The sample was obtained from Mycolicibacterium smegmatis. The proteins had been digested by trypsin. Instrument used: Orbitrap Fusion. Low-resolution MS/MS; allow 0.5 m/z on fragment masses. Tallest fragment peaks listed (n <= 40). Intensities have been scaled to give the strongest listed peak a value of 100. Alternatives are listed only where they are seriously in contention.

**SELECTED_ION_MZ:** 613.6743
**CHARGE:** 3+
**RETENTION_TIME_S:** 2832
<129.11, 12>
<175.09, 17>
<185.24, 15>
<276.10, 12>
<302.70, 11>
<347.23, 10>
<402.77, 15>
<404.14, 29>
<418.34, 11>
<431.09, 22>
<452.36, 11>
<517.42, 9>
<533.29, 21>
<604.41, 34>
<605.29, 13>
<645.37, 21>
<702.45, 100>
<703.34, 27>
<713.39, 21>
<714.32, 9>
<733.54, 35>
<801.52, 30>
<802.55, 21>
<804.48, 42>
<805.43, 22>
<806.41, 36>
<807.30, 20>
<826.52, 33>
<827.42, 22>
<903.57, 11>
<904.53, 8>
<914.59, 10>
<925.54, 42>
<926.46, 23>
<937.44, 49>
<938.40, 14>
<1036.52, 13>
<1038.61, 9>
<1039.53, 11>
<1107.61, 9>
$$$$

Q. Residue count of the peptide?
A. The peptide is 20 residues long.

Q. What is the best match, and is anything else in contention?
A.
1) TTSAHSAGIVIVGGGLAATR: 0.99

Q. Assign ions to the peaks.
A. 175.09 [y1] | 276.10 [y2] | 347.23 [y3] | 418.34 [y4] | 645.37 [y7] | 702.45 [y8] | 801.52 [y9] | 914.59 [y10] | 517.42 [y17(3+)] | 713.39 [b8] | 826.52 [b9] | 925.54 [b10] | 1038.61 [b11] | 185.24 [b2-H2O] | 703.34 [y8+i] | 714.32 [b8+i] | 827.42 [b9+i] | 926.46 [b10+i]

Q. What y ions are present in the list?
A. y1, y2, y3, y4, y7, y8, y9, y10 and y17.

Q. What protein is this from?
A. FAD-dependent pyridine nucleotide-disulfide oxidoreductase (MSMEI_1381, I7G5J6), residues 2 to 21.

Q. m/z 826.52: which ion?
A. m/z 826.52 is due to b9, that is, the first 9 residues (TTSAHSAGI), charge 1+.

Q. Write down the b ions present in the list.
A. b8, b9, b10 and b11.